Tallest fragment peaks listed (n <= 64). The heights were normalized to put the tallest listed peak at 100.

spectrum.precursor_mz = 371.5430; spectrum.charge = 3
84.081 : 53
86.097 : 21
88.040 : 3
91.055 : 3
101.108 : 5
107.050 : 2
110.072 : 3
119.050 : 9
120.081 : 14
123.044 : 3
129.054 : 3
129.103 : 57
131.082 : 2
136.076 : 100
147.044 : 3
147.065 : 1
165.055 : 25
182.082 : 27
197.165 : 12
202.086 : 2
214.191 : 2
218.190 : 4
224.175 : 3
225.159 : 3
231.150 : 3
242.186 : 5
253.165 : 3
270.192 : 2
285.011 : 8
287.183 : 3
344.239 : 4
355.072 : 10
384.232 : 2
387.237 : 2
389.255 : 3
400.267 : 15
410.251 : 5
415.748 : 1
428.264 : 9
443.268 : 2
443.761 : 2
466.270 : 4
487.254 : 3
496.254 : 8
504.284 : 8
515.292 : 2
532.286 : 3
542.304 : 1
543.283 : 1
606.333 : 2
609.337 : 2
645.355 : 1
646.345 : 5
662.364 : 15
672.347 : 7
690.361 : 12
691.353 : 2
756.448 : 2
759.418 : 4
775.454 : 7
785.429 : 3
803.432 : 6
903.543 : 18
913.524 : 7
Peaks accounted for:
y1 +Y 182.08
y4 +RGT 496.25
y5 +L 609.34
b2 +KI 242.19
b3 +F 389.26
b4 +D 504.28
b6(2+) +LR 387.24
b7(2+) +G 415.75
b8(2+) +T 466.27
b2-H2O 224.18
b2-NH3 225.16
b4-NH3 487.25
b6-NH3 756.45
b8-H2O 913.52
a1 101.11
a2 214.19
int. LRGT 428.26
int. FDLR 532.29
imm. K-NH3 84.08
imm. L/I 86.10
imm. D 88.04
imm. F 120.08
imm. Y 136.08
Putative peptide: KIFDLRGTY - very strong
Matched intensity: 51%; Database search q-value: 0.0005; Residues the ladder does not order: K1-I2

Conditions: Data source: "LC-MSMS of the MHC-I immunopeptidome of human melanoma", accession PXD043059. The sample is from Homo sapiens. Sample conditions: extract: MHC class I immunoprecipitated peptides. Note that the peptides were measured with no protease digestion. Run on orbitrap.